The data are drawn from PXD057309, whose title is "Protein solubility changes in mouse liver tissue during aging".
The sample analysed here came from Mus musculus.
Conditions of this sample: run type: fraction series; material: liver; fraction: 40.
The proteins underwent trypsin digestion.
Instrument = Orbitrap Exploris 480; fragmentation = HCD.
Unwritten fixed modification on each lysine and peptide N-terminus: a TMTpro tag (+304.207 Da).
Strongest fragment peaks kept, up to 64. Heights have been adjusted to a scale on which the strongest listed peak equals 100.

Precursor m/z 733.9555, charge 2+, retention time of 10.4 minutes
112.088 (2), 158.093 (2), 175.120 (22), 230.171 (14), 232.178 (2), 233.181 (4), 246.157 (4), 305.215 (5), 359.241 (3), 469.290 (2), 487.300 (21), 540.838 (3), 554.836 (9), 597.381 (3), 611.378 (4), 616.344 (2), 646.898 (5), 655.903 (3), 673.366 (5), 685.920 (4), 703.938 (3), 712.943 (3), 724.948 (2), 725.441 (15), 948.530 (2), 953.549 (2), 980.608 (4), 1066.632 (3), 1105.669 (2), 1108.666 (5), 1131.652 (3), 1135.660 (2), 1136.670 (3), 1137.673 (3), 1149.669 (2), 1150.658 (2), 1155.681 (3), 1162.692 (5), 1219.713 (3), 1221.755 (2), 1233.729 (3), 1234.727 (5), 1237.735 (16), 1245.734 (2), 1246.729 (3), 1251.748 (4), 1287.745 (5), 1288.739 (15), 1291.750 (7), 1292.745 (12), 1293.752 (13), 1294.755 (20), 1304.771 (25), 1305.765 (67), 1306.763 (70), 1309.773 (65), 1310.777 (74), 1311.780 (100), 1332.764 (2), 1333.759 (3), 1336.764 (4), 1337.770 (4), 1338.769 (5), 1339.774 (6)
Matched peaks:
112.088: immonium R-NH3
158.093: y(1)-NH3
175.120: y(1)
246.157: y(2)
305.215: whole tag
359.241: y(3)
469.290: y(4)-H2O
487.300: y(4)
554.836: b(5) 2+
611.378: b(6) 2+
616.344: y(5)
646.898: b(7) 2+
673.366: y(6)
724.948: prec-H2O 2+
725.441: prec-NH3 2+
980.608: b(4)
1105.669: y(7)
1108.666: b(5)
1221.755: b(6)
Match: GKGEQIAR
ID confidence: high, 99%
Modified residues: only the fixed ones
Formula: C51[13C]14H113N15[15N]4O18
Error: +7.0 ppm
Intensity explained: 16%
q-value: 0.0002
From protein: Ras-related protein Rab-10 (Rab10, P61027)
Neutral mass: 1465.896 Da
Residues whose order the peaks leave open: none